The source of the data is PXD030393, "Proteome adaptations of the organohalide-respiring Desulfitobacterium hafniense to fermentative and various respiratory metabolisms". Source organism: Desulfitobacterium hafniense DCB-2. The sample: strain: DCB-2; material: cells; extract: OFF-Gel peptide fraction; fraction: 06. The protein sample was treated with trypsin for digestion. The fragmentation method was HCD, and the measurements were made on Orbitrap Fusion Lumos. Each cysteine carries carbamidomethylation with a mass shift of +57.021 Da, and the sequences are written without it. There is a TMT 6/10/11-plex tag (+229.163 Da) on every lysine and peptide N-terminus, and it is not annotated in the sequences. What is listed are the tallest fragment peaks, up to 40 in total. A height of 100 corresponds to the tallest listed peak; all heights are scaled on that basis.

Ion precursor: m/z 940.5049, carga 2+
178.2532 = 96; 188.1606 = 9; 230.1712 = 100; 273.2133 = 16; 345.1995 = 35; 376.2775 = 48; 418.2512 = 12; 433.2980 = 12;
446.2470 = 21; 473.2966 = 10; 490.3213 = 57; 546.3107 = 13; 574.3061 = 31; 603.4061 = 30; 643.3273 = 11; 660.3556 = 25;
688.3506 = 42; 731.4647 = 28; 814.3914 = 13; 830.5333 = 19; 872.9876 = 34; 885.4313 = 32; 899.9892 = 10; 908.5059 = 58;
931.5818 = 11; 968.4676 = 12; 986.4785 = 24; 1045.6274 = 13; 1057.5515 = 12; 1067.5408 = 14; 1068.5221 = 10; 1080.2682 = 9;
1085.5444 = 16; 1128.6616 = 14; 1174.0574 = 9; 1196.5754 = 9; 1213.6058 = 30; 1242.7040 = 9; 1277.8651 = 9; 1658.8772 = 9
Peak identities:
cleaved tag 230.1712
b1 345.1995
y1 376.2775
a2 418.2512
b2 446.2470
y2-17 473.2966
y2 490.3213
a3 546.3107
b3 574.3061
y3 603.4061
a4 660.3556
b4 688.3506
y4 731.4647
y5 830.5333
b6-64 885.4313
precursor-64^2 908.5059
y6 931.5818
b7-64 986.4785
y7 1045.6274
b8-64 1085.5444
y8-64 1128.6616
b9-64 1213.6058
y9-64 1242.7040
Rank 1: DTQNM(ox)NTVQINK
Certainty: very high, 99%
Mods: oxidation on M5
Molecular formula: C72[13C]8H136N20[15N]2O27S
Calculated mass: 1878.9875 Da
Mass error: +4.1 ppm
Backbone bonds with an ion: 11 of 11
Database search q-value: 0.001
Protein match: ABC transporter related (Dhaf_4923, B8G0I1)
Taxon: Desulfitobacterium hafniense
Observed mass: 1878.995 Da